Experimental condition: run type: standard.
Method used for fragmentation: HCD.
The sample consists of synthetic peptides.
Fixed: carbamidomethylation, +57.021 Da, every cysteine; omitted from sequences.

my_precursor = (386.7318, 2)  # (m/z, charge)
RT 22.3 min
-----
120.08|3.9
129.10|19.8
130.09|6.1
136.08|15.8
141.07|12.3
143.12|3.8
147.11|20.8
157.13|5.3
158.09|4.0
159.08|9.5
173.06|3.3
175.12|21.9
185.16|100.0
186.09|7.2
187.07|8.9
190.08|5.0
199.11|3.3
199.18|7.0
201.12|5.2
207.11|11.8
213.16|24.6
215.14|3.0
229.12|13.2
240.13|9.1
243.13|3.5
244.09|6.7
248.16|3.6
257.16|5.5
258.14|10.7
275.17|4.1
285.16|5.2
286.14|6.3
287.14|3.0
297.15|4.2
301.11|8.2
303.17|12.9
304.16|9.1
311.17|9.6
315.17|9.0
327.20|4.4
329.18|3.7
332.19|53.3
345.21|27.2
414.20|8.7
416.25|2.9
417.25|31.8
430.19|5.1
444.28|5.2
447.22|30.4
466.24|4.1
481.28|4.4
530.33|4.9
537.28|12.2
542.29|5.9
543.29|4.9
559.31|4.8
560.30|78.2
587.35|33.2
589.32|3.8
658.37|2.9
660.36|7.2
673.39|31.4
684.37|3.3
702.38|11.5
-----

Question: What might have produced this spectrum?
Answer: {"VLLDGQK": "99%"}

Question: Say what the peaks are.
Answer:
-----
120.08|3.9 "?"
129.10|19.8 "y1-18"
130.09|6.1 "y1-17"
136.08|15.8 "?"
141.07|12.3 "?"
143.12|3.8 "?"
147.11|20.8 "y1"
157.13|5.3 "?"
158.09|4.0 "internal GQ-28"
159.08|9.5 "?"
173.06|3.3 "internal DG"
175.12|21.9 "?"
185.16|100.0 "a2"
186.09|7.2 "internal GQ"
187.07|8.9 "?"
190.08|5.0 "?"
199.11|3.3 "?"
199.18|7.0 "?"
201.12|5.2 "internal LD-28"
207.11|11.8 "?"
213.16|24.6 "b2"
215.14|3.0 "?"
229.12|13.2 "internal LD"
240.13|9.1 "?"
243.13|3.5 "?"
244.09|6.7 "?"
248.16|3.6 "?"
257.16|5.5 "y2-18"
258.14|10.7 "y2-17"
275.17|4.1 "y2"
285.16|5.2 "?"
286.14|6.3 "internal LDG"
287.14|3.0 "?"
297.15|4.2 "?"
301.11|8.2 "internal DGQ"
303.17|12.9 "?"
304.16|9.1 "?"
311.17|9.6 "?"
315.17|9.0 "y3-17"
327.20|4.4 "?"
329.18|3.7 "?"
332.19|53.3 "y3"
345.21|27.2 "?"
414.20|8.7 "internal LDGQ"
416.25|2.9 "?"
417.25|31.8 "?"
430.19|5.1 "y4-17"
444.28|5.2 "?"
447.22|30.4 "y4"
466.24|4.1 "?"
481.28|4.4 "?"
530.33|4.9 "?"
537.28|12.2 "?"
542.29|5.9 "y5-18"
543.29|4.9 "?"
559.31|4.8 "?"
560.30|78.2 "y5"
587.35|33.2 "?"
589.32|3.8 "?"
658.37|2.9 "?"
660.36|7.2 "?"
673.39|31.4 "y6"
684.37|3.3 "?"
702.38|11.5 "?"
-----
Likely co-fragmented peptide: ADGLIER/2 at m/z 387.21, with y1 175.12, b2 187.07, b3 244.09, y2 304.16, y3 417.25, y4 530.33, y5 587.35, y6 702.38